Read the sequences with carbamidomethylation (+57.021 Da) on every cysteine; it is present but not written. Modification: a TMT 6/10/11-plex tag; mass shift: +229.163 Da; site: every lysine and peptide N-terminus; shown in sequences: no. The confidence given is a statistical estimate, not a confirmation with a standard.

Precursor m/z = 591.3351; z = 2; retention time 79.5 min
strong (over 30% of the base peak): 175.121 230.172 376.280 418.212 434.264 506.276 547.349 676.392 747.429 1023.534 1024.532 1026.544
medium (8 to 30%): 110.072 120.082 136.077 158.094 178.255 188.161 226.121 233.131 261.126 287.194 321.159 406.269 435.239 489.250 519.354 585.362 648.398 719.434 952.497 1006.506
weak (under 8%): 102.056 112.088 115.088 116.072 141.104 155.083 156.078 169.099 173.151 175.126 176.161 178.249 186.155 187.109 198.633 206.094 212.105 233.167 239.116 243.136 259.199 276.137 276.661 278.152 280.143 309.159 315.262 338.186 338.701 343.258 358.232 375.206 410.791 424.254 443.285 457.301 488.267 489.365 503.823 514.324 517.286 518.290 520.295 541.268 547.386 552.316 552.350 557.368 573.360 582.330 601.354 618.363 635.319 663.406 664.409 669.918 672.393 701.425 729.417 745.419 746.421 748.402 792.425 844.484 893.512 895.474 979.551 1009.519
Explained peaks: 175.121 -> y1+ +R, 338.186 -> y2+ +Y, 435.239 -> y3+ +P, 506.276 -> y4+ +A, 635.319 -> y5+ +E, 748.402 -> y6+ +I, 895.474 -> y7+ +F, 287.194 -> b1+ +G, 434.264 -> b2+ +F, 547.349 -> b3+ +I, 676.392 -> b4+ +E, 747.429 -> b5+ +A, 844.484 -> b6+ +P, 158.094 -> y1-NH3+, 321.159 -> y2-NH3+, 418.212 -> y3-NH3+, 488.267 -> y4-H2O+, 489.250 -> y4-NH3+, 309.159 -> y5-H2O++, 729.417 -> b5-H2O+, 259.199 -> a1+, 406.269 -> a2+, 519.354 -> a3+, 648.398 -> a4+, 719.434 -> a5+, 582.330 -> precursor-H2O++, 141.104 -> internal-AP-CO, 169.099 -> internal-AP, 233.131 -> internal-PY-CO, 243.136 -> internal-IE, 261.126 -> internal-PY, 102.056 -> E immonium, 112.088 -> R-NH3 immonium, 120.082 -> F immonium, 136.077 -> Y immonium, 230.172 -> cleaved tag
Leading candidate: GFIEAPYR
Match confidence: 99%
Also possible: -
Calculated mass: 1180.6443 Da; Share of listed intensity explained: 61%; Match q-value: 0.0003; Protein: DNA-directed RNA polymerase subunit beta (rpoB, B8G1V8); Specificity: one end was not made by the enzyme

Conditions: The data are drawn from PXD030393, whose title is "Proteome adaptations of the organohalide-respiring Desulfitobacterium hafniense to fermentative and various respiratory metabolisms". Organism(s): Desulfitobacterium hafniense DCB-2. The sample: strain: DCB-2; material: cells; extract: OFF-Gel peptide fraction; fraction: 05. The peptides result from digestion with trypsin. MS2 spectra: HCD, acquired on Orbitrap Fusion Lumos.